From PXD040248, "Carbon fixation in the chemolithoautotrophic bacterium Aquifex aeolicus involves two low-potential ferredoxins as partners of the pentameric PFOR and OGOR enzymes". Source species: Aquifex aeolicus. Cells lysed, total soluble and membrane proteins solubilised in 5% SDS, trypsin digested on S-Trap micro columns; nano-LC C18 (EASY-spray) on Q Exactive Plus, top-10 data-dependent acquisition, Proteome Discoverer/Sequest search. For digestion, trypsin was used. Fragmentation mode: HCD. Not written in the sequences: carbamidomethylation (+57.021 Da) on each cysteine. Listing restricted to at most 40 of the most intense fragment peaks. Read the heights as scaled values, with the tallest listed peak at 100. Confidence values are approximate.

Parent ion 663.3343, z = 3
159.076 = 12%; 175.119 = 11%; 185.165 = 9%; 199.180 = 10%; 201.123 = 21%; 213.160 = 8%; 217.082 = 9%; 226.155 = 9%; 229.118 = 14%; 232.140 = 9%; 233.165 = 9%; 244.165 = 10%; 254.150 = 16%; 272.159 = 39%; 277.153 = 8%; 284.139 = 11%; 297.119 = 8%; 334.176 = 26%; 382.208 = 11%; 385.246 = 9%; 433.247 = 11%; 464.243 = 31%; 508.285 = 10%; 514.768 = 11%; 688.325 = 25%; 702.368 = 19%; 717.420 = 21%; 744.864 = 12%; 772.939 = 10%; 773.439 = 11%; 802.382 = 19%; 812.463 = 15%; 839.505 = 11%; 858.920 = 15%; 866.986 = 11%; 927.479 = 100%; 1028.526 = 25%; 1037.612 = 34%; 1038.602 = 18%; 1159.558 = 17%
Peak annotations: 159.08 = b2; 175.12 = y1; 201.12 = int LS; 217.08 = int SE; 229.12 = int ID; 232.14 = y2; 244.17 = a3; 254.15 = b3-18; 272.16 = b3; 277.15 = int YL; 334.18 = int YLG; 385.25 = b4; 464.24 = y8^2; 508.29 = y4; 514.77 = y9^2; 688.33 = y12^2; 702.37 = y6; 744.86 = y13^2; 802.38 = y14^2; 858.92 = y15^2; 927.48 = y8; 1028.53 = y9; 1159.56 = y10
Possible identities:
#1 TGIIDLSEMTPQGHYLGR, very high
Modified residues: none; Chemical formula: C86H138N24O28S; Intensity explained: 68%; Protein's organism: Aquifex aeolicus; Stretches of unproven order: T1-G2, S7-E8, P11-Q12, G13-H14, Y15-L16